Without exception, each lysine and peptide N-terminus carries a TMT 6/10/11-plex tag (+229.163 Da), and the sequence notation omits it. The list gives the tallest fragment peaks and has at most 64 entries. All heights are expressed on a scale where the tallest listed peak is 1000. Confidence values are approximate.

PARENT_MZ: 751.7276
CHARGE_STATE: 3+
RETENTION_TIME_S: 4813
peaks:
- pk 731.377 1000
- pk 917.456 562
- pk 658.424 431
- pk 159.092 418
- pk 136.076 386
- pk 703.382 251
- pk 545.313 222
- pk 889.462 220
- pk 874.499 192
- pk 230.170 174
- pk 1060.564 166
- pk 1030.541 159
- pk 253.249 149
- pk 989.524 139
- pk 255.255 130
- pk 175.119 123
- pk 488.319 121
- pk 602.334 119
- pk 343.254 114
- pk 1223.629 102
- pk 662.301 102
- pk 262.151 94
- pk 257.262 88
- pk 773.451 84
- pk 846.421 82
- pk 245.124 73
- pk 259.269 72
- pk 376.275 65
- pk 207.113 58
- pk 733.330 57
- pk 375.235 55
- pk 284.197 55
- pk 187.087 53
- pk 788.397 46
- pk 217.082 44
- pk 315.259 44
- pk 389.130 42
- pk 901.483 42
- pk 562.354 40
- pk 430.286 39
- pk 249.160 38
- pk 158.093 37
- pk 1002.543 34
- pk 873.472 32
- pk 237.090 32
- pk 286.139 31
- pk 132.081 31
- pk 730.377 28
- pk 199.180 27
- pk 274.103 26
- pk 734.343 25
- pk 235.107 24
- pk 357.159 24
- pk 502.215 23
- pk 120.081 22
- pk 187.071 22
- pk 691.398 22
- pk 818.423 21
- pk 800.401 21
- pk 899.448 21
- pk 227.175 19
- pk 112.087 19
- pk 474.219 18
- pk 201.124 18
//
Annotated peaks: 731.377 is b5 | 917.456 is b6 | 658.424 is y6 | 159.092 is imm(W) | 136.076 is imm(Y) | 703.382 is a5 | 545.313 is b3 | 889.462 is a6 | 874.499 is y8 | 230.170 is whole tag | 1060.564 is y10 | 1030.541 is b7 | 989.524 is y9 | 175.119 is y1 | 488.319 is y4 | 602.334 is b4 | 343.254 is b1 | 1223.629 is y11 | 262.151 is y2 | 773.451 is y7 | 846.421 is y15-17^2 | 245.124 is y2-17 | 207.113 is internal-YA-28 | 375.235 is y3 | 284.197 is internal-GIL | 217.082 is internal-DT | 315.259 is a1 | 389.130 is internal-SDGE | 430.286 is b2 | 158.093 is y1-17 | 1002.543 is a7 | 286.139 is internal-DGI | 199.180 is internal-IL-28 | 274.103 is internal-TDG | 235.107 is internal-YA | 187.071 is internal-GE | 899.448 is b6-18 | 227.175 is internal-IL | 112.087 is imm(R-17) | 201.124 is internal-IS
First choice: ISDGEWLYADTDGILISR
Est. probability: 99%
Molecular formula: C98[13C]4H158N23[15N]O33
Matched intensity: 83%

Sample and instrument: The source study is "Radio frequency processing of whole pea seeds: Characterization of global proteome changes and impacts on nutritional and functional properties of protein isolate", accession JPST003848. The sample material stems from Lathyrus oleraceus subsp. oleraceus. Recorded for this sample: material: seed protein isolate. Digestion was done with trypsin. The instrument in this experiment was Q Exactive.